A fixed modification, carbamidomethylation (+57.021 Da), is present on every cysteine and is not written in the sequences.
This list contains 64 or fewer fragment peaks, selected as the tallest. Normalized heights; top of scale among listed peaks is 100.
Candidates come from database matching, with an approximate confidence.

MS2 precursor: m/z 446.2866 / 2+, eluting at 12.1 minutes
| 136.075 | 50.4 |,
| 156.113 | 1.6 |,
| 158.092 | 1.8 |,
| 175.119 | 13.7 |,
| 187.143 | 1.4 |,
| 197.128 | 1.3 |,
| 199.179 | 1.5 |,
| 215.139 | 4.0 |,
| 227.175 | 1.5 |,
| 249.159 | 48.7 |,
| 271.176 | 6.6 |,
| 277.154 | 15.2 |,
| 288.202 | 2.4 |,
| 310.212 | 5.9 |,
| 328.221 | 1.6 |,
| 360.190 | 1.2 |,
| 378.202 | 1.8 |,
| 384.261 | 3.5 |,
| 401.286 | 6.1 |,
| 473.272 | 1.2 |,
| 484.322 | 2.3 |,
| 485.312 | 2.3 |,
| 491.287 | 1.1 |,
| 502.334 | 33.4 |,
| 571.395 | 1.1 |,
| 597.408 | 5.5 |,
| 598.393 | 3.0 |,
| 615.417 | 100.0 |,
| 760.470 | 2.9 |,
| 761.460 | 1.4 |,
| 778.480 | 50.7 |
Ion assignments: [(136.075, "immonium Y"), (158.092, "y1-NH3"), (175.119, "y1"), (187.143, "int(LT-CO)"), (197.128, "int(LT-H2O)"), (199.179, "int(LL-CO)"), (215.139, "int(LT)"), (227.175, "int(LL)"), (249.159, "a2"), (271.176, "y2-NH3"), (277.154, "b2"), (288.202, "y2"), (310.212, "int(LTL-H2O)"), (328.221, "int(LTL)"), (360.190, "int(YLT-H2O)"), (378.202, "int(YLT)"), (384.261, "y3-NH3"), (401.286, "y3"), (473.272, "b4-H2O"), (484.322, "y4-H2O"), (485.312, "y4-NH3"), (491.287, "b4"), (502.334, "y4"), (597.408, "y5-H2O"), (598.393, "y5-NH3"), (615.417, "y5"), (760.470, "y6-H2O"), (761.460, "y6-NH3"), (778.480, "y6")]
Rank 1: IYLTLLR, probability 50% or LYITLIR, probability 50%
The I/L forms fit the peaks equally well.
Neutral mass: 890.559 Da

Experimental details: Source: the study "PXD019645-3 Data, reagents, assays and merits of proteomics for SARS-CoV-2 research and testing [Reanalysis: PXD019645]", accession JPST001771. The study provides deep proteomes of cell line models used in SARS-CoV-2 research (Calu-3, Caco-2, ACE2-transfected A549, Vero E6) and follows proteome changes upon SARS-CoV-2 infection of Vero E6 cells. It also builds spectral libraries for DIA and PRM assays of viral proteins. Sample conditions: material: cells. Enzyme used for proteolysis: trypsin. Which instrument? Orbitrap Fusion Lumos.